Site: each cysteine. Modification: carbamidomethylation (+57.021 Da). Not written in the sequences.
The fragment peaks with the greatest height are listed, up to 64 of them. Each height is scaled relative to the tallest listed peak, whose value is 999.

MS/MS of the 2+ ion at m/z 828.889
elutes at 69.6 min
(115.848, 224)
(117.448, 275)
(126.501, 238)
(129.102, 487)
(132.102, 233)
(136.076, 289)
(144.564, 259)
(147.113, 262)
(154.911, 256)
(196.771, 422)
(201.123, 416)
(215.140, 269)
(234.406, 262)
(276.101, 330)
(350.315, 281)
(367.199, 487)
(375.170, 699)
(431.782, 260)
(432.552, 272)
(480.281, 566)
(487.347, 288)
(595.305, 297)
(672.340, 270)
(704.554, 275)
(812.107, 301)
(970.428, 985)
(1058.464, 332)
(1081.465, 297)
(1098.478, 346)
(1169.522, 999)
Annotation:
  147.113 y1 +K
  367.199 y3 +GY
  480.281 y4 +I
  595.305 y5 +D
  970.428 y8 +SCQ
  1098.478 y9 +Q
  1169.522 y10 +A
  375.170 b4
  1081.465 y9-NH3
  129.102 a2
  201.123 internal SL
  276.101 internal GMS
  136.076 Y immonium
Putative IDs:
1. VGMSLAQSCQDIGYK - very high
Modified residues: only the fixed ones
Share of listed intensity explained: 58%
Bond coverage: 8 of 14
Observed mass: 1655.763 Da

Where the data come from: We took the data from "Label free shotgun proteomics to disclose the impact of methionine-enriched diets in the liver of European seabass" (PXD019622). Species sampled: Dicentrarchus labrax. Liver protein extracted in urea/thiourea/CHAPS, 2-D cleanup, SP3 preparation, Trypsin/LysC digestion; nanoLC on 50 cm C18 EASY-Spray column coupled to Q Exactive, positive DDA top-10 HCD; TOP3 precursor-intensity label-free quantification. Sample conditions: material: liver; time: 85 days of feeding. Peptides were generated by digestion with trypsin. The measurements were made on Q Exactive.